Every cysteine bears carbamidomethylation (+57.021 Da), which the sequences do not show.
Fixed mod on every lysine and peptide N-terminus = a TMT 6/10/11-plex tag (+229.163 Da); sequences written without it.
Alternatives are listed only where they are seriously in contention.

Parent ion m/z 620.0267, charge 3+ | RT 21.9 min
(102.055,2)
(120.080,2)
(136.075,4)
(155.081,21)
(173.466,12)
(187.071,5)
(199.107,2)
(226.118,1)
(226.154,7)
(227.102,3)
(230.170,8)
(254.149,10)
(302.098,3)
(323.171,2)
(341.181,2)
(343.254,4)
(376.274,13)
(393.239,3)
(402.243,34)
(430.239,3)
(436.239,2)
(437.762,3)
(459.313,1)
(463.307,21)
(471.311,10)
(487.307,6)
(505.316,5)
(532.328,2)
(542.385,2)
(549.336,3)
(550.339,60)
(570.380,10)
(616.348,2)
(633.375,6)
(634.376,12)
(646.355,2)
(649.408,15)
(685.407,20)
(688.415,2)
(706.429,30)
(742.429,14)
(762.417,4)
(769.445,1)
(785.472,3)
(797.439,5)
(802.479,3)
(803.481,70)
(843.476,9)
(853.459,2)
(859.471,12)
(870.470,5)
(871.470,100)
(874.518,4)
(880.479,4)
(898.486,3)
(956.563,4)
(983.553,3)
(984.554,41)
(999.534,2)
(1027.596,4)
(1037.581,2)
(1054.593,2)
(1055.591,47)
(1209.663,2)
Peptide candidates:
1. IQVDGELAPGVSSK [0.99]
Mods: only the fixed ones
Molecular formula: C76[13C]8H142N18[15N]2O26
Theoretical neutral mass: 1857.0613 Da
Explained intensity: 83%
Bond coverage: 13 of 13
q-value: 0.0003
Protein match: 3-isopropylmalate dehydratase (CTHT_0030240, G0S3Q4)
Position in protein: 180-193
Peak assignments:
imm(E): 102.055
PG internal: 155.081
GE internal: 187.071
APG internal: 226.118
cleaved tag: 230.170
PGV internal: 254.149
DGE internal: 302.098
PGVS internal: 341.181
b1: 343.254
y1: 376.274
y6-H2O++: 393.239
y6++: 402.243
y7++: 437.762
y2: 463.307
b2: 471.311
y3-H2O: 532.328
a3: 542.385
y3: 550.339
b3: 570.380
y4: 649.408
b4: 685.407
y5-H2O: 688.415
y5: 706.429
b5: 742.429
y6-H2O: 785.472
y6: 803.481
a6: 843.476
b6-H2O: 853.459
b6: 871.470
y7: 874.518
a7: 956.563
b7: 984.554
a8: 1027.596
b8-H2O: 1037.581
b8: 1055.591
b10: 1209.663
Apparently also in the isolation window: SGIFYTTPEQEK, 3+, precursor 620.00. Ions: b3 487.307, y2 505.316, y3 633.375, b4 634.376, y4 762.417, b5 797.439, y5 859.471, b6 898.486, b7 999.534

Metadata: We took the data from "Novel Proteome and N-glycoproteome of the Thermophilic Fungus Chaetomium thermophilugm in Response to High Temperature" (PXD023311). The analysed material came from Thermochaetoides thermophila. Sample conditions: strain: CGMCC 3.17990; material: mycelium; medium: CCM medium; time: 3 days growth; temperature: 30, 50 and 55 °C mixed in one TMT set; fraction: 18. Proteins were digested with trypsin. Fragmentation: HCD; instrument: Q Exactive Plus.